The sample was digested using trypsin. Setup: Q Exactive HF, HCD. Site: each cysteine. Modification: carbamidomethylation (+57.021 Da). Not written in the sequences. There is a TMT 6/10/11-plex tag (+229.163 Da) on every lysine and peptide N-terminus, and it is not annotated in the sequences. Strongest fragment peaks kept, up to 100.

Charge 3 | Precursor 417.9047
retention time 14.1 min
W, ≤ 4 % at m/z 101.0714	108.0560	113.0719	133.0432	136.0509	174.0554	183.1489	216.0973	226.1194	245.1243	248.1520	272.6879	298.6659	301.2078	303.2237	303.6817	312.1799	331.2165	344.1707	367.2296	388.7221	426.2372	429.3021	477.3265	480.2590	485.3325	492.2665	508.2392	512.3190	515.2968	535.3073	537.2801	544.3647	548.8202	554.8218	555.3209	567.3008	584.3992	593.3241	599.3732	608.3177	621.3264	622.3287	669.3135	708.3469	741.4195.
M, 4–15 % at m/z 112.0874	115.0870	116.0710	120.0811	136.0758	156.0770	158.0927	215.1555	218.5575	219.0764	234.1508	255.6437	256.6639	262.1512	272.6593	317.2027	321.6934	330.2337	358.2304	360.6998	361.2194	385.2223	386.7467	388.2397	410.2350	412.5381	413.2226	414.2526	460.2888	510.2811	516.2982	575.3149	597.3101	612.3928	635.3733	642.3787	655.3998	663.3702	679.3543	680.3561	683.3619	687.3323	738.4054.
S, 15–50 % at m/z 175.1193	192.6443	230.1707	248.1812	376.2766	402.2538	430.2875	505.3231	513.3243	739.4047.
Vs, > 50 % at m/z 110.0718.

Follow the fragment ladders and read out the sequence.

The precursor, m/z 417.9047 with charge state 3+, has neutral mass 1250.692 Da.

From a start of water plus a proton (19.018), the y ions read from the C-terminal end:
y1 175.1193: +156.1015 = R
y2 312.1799: +137.0606 = H
y3 413.2226: +101.0427 = T
y4 510.2811: +97.0585 = P
y5 597.3101: +87.0290 = S
Taking the last y ion from MH+ leaves 654.39 = a gap (residues unknown)

For the b series, read from the N-terminus and start from a proton (1.007):
b1 317.2027: +316.1954 = S with the terminal +229.16
b2 430.2875: +113.0848 = L/I
b4 655.3998: +225.1123 = perhaps P + Q (order unknown)

These steps get as far as SL<gap 225.1123>SPTHR, leaving the gaps open. Read L as L or I.

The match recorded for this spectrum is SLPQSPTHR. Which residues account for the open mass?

The gap of 225.1123 is PQ, calculated 225.111.
Peptide mass: 1250.693 Da (calculated).

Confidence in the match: very strong, 99%
Peaks accounted for: 175.12: y1, 312.18: y2, 413.22: y3, 510.28: y4, 255.64: y4++, 597.31: y5, 317.20: b1, 430.29: b2, 655.40: b4, 158.09: y1-NH3, 492.27: y4-H2O, 708.35: y6-NH3, 426.24: internal LPQS, 101.07: Imm-Q, 110.07: Imm-H, 112.09: Imm-R-NH3, 230.17: tag ion